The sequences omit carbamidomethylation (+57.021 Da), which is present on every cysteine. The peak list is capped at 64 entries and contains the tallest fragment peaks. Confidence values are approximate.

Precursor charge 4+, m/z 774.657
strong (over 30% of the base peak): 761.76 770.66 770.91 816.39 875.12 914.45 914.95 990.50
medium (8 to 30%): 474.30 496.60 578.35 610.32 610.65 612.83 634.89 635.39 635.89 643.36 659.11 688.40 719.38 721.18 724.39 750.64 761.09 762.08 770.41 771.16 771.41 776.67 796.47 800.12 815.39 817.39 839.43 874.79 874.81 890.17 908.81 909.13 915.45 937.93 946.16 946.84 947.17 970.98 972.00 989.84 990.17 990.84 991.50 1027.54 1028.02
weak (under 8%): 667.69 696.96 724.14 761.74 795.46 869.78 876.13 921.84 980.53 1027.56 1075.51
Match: KMITPEDVKLLPDDENTPEKRAEKIW
P(correct): 0.90
Alternatives: -
Modified residues: none | Calculated mass: 3094.6009 Da | Cleavages seen: 4 of 25 | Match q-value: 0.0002 | Protein's organism: Homo sapiens | Measured neutral mass: 3094.599 Da
Labelled peaks: 474.30 = b4, 634.89 = b11(2+), 770.41 = parent-H2O(4+), 815.39 = b7, 875.12 = y22(3+), 914.95 = y15(2+), 970.98 = y16(2+) or b17(2+), 1027.54 = y17(2+)

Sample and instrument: organism=Homo sapiens. The protease used was chymotrypsin. Acquired on timsTOF Pro 2. Fragment masses are of low resolution, good to about 0.5 m/z.